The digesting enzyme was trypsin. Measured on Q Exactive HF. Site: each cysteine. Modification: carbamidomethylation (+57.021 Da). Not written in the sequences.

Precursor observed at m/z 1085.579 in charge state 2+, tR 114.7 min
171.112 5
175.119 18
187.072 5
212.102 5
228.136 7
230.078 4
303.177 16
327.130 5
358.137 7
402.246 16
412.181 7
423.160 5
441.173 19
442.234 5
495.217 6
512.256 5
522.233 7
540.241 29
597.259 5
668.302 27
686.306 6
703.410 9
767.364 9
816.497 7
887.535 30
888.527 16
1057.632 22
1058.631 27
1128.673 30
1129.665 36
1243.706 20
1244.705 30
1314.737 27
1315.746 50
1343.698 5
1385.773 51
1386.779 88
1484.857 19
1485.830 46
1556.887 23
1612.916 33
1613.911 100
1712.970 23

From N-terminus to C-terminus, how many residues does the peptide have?
24 residues.

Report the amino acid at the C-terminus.
That is arginine (R).

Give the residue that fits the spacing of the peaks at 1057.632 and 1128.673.
The residue matching the gap of 71.041 is alanine (A), residue mass 71.037.

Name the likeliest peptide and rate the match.
* GGDAGTVGAVAADAGIALSTLVQR, 99%

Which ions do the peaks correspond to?
y1 175.119; y2 303.177; y3 402.246; y6 703.410; y7 816.497; y8 887.535; y10 1057.632; y11 1128.673; y12 1243.706; y13 1314.737; y14 1385.773; y15 1484.857; y17 1612.916; b3 230.078; b5 358.137; b9 686.306; b6-H2O 441.173; b7-H2O 540.241; b8-H2O 597.259; b9-H2O 668.302; b10-H2O 767.364; int(AV) 171.112; int(DA) 187.072; int(VQ) 228.136; y10 isotope 1058.631

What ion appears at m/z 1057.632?
mz=1057.632; ion=y10; description=the last 10 residues (GIALSTLVQR), charge 1+

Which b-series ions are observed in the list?
b3, b5 and b9.

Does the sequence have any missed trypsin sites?
No.